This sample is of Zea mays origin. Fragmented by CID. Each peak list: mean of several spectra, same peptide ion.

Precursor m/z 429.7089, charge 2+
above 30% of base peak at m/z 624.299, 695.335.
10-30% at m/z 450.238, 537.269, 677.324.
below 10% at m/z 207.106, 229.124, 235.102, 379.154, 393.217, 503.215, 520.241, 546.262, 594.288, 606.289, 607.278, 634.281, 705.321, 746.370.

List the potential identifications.
YASSGFAR
Match probability: 99%

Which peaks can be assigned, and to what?
207.106 -> a2, 229.124 -> y2-NH3, 235.102 -> b2, 379.154 -> SSGF internal, 393.217 -> y3, 450.238 -> y4, 520.241 -> y5-NH3, 537.269 -> y5, 606.289 -> y6-H2O, 607.278 -> y6-NH3, 624.299 -> y6, 677.324 -> y7-H2O, 695.335 -> y7

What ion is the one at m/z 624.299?
m/z 624.299 is identified as y6, representing the last 6 residues (SSGFAR), charge 1+.